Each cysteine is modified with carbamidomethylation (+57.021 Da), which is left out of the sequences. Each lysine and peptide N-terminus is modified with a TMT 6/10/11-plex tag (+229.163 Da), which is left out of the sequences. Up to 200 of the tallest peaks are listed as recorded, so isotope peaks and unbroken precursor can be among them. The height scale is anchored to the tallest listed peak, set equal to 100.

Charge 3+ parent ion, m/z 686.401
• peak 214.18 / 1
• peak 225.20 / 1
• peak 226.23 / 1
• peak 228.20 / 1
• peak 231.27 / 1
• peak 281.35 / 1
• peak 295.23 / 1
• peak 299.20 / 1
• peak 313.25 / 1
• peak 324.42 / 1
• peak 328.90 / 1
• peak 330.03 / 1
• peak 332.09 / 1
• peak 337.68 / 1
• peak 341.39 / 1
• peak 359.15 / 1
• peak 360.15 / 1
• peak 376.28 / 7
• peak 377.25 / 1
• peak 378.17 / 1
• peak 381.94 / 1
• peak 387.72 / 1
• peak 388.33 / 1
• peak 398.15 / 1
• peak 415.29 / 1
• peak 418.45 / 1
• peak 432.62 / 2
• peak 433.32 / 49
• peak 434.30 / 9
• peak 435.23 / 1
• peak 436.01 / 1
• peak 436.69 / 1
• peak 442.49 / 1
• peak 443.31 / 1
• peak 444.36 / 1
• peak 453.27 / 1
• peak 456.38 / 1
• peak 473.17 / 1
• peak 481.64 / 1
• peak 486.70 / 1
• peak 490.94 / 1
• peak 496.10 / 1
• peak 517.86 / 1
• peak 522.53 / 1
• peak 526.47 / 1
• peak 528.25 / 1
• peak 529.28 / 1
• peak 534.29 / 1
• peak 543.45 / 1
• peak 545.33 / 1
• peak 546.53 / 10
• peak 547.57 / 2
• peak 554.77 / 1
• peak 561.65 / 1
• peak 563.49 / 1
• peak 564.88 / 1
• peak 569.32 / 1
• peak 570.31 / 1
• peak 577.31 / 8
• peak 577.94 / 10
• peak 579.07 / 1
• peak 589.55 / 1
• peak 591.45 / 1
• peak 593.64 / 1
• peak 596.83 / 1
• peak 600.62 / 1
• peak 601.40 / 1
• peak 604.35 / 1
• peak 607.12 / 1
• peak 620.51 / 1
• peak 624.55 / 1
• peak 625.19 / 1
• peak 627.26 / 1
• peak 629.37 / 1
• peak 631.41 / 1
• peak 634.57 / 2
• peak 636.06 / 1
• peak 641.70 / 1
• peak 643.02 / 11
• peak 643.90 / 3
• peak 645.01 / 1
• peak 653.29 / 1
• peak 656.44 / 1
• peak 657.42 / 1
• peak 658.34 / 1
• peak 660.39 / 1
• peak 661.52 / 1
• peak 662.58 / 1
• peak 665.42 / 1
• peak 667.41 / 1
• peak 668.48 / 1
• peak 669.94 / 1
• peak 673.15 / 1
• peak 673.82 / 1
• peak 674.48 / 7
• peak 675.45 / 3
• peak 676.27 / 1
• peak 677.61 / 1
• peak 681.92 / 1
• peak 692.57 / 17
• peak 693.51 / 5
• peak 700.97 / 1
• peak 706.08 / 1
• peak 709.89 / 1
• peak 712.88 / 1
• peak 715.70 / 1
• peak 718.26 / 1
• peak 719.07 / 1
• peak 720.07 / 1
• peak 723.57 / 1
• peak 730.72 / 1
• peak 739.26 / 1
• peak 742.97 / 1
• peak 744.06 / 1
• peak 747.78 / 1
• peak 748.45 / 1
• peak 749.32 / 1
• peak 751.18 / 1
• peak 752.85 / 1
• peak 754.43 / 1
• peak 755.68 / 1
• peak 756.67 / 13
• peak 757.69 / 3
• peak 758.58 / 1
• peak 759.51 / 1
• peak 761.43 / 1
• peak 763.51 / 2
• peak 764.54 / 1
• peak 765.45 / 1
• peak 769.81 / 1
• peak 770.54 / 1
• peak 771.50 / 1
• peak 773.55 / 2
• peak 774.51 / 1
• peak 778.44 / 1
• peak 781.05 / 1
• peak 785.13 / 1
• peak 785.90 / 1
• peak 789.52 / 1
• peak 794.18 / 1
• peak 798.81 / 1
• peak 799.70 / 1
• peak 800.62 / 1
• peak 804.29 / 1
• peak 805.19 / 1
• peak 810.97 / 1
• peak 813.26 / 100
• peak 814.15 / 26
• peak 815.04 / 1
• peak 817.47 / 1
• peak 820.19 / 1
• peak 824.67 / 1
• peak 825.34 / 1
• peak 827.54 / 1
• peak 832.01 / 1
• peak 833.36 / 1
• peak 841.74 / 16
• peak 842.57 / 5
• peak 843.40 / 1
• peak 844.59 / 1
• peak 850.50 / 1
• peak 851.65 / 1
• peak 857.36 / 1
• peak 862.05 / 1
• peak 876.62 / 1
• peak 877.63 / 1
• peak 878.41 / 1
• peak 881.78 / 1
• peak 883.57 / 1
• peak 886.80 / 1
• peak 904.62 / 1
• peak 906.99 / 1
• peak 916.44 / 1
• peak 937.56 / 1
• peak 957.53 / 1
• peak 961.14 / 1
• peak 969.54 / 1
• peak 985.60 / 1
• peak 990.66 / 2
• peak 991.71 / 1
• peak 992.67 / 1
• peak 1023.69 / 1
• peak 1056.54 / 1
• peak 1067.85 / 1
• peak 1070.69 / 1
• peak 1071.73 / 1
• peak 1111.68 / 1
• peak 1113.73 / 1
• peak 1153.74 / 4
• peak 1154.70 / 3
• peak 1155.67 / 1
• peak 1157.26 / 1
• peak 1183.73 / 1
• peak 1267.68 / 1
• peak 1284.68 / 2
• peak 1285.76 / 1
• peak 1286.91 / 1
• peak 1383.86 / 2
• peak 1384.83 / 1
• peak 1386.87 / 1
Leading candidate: VLTGYLNYMVQLGK [0.99]
PTMs: only the fixed ones; Share of listed intensity explained: 66%; Bond coverage: 7 of 13; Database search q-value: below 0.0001; Protein: Endothelin-converting enzyme 1 (ECE1, P42892); Protein's organism: Homo sapiens; Neutral mass: 2056.181 Da; Stretches of unproven order: V1-Y5, L6-Y8
What each peak is: 376.28 is y1; 433.32 is y2; 546.53 is y3; 674.48 is y4; 763.51 is b5; 1153.74 is b8; 577.31 is b8++; 643.02 is b9++; 1383.86 is b10; 692.57 is b10++; 756.67 is b11++; 813.26 is b12++; 841.74 is b13++; 377.25 is y1 isotope; 434.30 is y2 isotope; 547.57 is y3 isotope; 675.45 is y4 isotope; 764.54 is b5 isotope; 1154.70 is b8 isotope; 1384.83 is b10 isotope

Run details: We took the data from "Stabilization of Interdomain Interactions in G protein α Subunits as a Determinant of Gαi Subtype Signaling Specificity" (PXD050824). Organism of origin: Homo sapiens. Proteolytic enzyme: trypsin. Spectra were acquired by CID fragmentation; the instrument was Orbitrap Fusion. Expect fragment mass errors of up to 0.5 m/z.